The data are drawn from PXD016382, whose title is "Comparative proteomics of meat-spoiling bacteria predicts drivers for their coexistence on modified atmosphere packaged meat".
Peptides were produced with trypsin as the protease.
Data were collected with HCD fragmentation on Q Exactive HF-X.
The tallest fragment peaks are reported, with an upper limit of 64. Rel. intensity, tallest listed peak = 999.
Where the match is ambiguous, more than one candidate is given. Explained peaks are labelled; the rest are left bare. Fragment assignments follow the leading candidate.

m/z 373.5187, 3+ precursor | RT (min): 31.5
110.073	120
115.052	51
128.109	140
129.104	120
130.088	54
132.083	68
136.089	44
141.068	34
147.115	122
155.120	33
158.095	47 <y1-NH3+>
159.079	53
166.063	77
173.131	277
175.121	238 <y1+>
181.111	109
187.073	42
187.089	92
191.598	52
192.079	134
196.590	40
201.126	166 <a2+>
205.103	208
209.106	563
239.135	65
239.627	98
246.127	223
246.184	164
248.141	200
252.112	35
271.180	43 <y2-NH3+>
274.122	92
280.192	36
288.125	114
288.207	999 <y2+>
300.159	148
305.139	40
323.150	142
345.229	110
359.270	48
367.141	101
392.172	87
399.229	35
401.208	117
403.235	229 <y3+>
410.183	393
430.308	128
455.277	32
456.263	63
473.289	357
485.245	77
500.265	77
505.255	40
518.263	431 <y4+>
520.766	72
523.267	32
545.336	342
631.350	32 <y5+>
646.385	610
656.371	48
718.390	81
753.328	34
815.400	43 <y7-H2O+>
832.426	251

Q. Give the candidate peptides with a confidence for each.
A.
1. EVGSDLDDIR	0.90
Likely interfering peptide: VTDALVK (2+), giving 147.115 (y1+); 246.184 (y2+); 359.270 (y3+); 430.308 (y4+); 545.336 (y5+); 646.385 (y6+)